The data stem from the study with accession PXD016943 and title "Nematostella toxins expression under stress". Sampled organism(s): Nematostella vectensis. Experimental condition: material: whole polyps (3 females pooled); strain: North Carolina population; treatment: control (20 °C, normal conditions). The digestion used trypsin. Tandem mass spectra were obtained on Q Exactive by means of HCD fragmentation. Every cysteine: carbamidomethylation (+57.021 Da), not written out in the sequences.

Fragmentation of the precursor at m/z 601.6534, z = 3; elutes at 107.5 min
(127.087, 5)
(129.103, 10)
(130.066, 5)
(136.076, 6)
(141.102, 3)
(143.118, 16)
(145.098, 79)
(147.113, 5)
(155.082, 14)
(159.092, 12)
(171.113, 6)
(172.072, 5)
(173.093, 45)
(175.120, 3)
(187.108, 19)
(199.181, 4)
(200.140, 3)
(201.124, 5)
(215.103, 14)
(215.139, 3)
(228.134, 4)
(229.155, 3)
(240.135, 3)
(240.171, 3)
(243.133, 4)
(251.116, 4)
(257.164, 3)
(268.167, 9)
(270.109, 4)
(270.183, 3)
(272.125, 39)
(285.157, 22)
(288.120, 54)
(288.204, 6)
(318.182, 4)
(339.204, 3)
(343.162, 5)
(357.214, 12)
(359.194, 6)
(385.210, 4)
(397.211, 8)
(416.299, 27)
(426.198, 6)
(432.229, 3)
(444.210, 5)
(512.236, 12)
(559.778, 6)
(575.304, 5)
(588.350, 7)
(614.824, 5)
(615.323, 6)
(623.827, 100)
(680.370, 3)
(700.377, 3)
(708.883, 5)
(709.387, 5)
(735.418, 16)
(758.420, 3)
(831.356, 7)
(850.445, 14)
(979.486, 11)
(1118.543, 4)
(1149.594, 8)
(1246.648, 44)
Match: TADVGIPGLEDFGDLRK
Reliability: secure
Intensity explained: 82%; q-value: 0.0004; Precursor neutral mass: 1801.938 Da; Order not fixed by the main ion series: T1-A2, G8-L9, G13-D14, L15-R16
Peaks accounted for:
m/z 129.103: y1-H2O
m/z 143.118: int. GI-CO
m/z 145.098: a2
m/z 147.113: y1
m/z 155.082: b2-H2O
m/z 171.113: int. GI
m/z 173.093: b2
m/z 187.108: int. DV-CO
m/z 200.140: y3-NH3²⁺
m/z 215.103: int. DV
m/z 215.139: int. LE-CO
m/z 243.133: int. LE
m/z 257.164: y4-H2O²⁺
m/z 268.167: int. GIP
m/z 270.109: b3-H2O
m/z 270.183: int. VGI
m/z 272.125: int. DVG
m/z 288.120: b3
m/z 343.162: int. ADVG
m/z 385.210: int. DVGI
m/z 397.211: int. PGLE
m/z 416.299: y3
m/z 426.198: b5-H2O
m/z 444.210: b5
m/z 512.236: int. PGLED
m/z 575.304: y10²⁺
m/z 588.350: y5
m/z 614.824: y11-H2O²⁺
m/z 615.323: y11-H2O²⁺ iso1
m/z 623.827: y11²⁺
m/z 680.370: y12²⁺
m/z 708.883: y13²⁺
m/z 709.387: y13²⁺ iso1
m/z 735.418: y6
m/z 758.420: y14²⁺
m/z 850.445: y7
m/z 979.486: y8
m/z 1149.594: y10
m/z 1246.648: y11